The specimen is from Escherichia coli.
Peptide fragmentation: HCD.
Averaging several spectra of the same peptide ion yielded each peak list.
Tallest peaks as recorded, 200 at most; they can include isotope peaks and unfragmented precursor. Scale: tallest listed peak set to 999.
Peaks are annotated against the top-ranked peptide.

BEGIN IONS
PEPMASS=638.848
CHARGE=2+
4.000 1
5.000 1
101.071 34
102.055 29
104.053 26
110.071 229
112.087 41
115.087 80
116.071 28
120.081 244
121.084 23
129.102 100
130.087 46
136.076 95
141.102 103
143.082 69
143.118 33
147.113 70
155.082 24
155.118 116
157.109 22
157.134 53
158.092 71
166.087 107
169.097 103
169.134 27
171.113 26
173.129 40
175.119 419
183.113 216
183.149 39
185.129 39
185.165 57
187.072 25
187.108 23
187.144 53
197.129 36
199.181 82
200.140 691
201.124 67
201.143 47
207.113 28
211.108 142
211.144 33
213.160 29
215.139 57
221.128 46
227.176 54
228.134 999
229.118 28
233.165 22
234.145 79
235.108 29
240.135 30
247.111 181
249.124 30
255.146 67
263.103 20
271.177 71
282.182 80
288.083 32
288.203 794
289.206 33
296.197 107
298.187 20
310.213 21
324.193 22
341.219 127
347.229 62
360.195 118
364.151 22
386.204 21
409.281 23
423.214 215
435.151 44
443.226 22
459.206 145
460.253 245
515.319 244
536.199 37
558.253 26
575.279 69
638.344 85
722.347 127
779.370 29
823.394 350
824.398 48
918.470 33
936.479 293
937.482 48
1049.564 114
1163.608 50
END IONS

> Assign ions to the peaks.
112.087 → immonium R-NH3
120.081 → immonium F
121.084 → immonium F 13C
157.109 → y1-H2O
158.092 → y1-NH3
175.119 → y1
187.144 → internal LT-CO
197.129 → internal LT-H2O
199.181 → internal IL-CO
200.140 → a2
201.124 → internal DI-CO
201.143 → a2 13C
211.108 → b2-NH3
215.139 → internal LT
221.128 → internal TF-CO
227.176 → internal IL
228.134 → b2
229.118 → internal DI
235.108 → internal FD-CO
249.124 → internal TF
263.103 → internal FD
271.177 → y2-NH3
288.083 → internal DGD
288.203 → y2
289.206 → y2 13C
324.193 → b3-NH3
341.219 → b3
364.151 → internal TFD
386.204 → y3-NH3
435.151 → internal FDGD
443.226 → y4-NH3
460.253 → y4
558.253 → y5-NH3
575.279 → y5
722.347 → y6
823.394 → y7
824.398 → y7 13C
918.470 → y8-H2O
936.479 → y8
937.482 → y8 13C
1049.564 → y9
1163.608 → y10

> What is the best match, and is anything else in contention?
- INILTFDGDIR [confident]

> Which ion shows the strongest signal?
m/z 228.134 corresponds to b2, i.e. the first 2 residues (IN), charge 1+.